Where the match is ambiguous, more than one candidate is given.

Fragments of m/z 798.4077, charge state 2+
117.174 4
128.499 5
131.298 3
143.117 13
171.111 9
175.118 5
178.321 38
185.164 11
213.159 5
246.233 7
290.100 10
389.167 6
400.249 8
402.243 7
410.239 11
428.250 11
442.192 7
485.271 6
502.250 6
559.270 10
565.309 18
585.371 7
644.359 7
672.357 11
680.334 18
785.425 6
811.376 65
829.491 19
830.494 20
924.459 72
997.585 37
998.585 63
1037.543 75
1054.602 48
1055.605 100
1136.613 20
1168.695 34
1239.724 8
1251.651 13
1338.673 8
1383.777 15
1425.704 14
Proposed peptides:
1. GISSDVLLMDYNLR | very strong
Mods: none
Theoretical neutral mass: 1594.8025 Da
Precursor mass error: -1.0 ppm
Explained intensity: 47%
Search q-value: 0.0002
Precursor neutral mass: 1594.801 Da
Order not fixed by the main ion series: G1-I2, N12-L13
Peaks accounted for:
117.174 4 ?
128.499 5 ?
131.298 3 ?
143.117 13 a2+
171.111 9 b2+
175.118 5 y1+
178.321 38 ?
185.164 11 VL-CO internal
213.159 5 VL internal
246.233 7 ?
290.100 10 SSD internal
389.167 6 SSDV internal
400.249 8 ?
402.243 7 y3+
410.239 11 ?
428.250 11 ?
442.192 7 b5-H2O+
485.271 6 ?
502.250 6 ?
559.270 10 b6+
565.309 18 y4+
585.371 7 ?
644.359 7 a7+
672.357 11 b7+
680.334 18 y5+
785.425 6 ?
811.376 65 y6+
829.491 19 ?
830.494 20 ?
924.459 72 y7+
997.585 37 ?
998.585 63 ?
1037.543 75 y8+
1054.602 48 ?
1055.605 100 ?
1136.613 20 y9+
1168.695 34 ?
1239.724 8 ?
1251.651 13 y10+
1338.673 8 y11+
1383.777 15 ?
1425.704 14 y12+

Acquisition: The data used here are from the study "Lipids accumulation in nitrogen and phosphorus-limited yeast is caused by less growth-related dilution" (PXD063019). Species in the dataset: Yarrowia lipolytica and Rhodotorula toruloides. Sample conditions: strain: IFO0880; material: cells; method: label-free data-dependent acquisition, Orbitrap Fusion Lumos. Digest: trypsin. Method used for fragmentation: HCD.